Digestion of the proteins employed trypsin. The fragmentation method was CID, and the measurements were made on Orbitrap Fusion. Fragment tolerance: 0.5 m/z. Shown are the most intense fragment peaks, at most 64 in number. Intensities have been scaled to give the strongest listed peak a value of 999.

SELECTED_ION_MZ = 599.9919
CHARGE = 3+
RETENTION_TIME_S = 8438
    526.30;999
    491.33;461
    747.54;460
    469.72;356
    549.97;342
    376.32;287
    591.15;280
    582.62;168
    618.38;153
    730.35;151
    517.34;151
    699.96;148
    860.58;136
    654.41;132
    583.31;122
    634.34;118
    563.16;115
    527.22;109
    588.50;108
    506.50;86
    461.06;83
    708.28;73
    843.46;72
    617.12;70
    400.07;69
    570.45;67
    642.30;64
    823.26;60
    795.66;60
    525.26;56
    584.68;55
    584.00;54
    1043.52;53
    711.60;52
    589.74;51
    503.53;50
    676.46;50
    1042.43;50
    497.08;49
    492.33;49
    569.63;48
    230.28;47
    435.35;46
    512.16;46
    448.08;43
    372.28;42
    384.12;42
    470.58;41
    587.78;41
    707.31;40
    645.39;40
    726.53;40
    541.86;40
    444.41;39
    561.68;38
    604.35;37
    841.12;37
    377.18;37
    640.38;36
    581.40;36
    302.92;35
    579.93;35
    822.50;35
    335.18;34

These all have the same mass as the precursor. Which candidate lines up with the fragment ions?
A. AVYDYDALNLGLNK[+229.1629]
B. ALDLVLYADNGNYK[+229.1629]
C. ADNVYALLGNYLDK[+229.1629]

Choice C (ADNVYALLGNYLDK[+229.1629]). Matched b and y fragment ions: 2 for A, 4 for B and 15 for C.

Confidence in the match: 0.99
Peak labels: y7++ 526.30 | y2 491.33 | b7 747.54 | y6++ 469.72 | y1 376.32 | y9++ 618.38 | b7-NH3 730.35 | y7-H2O++ 517.34 | y10++ 699.96 | b8 860.58 | b12++ 654.41 | y8++ 583.31 | b6 634.34 | b5 563.16 | b4 400.07 | y2 isotope 492.33 | y3 604.35 | y1 isotope 377.18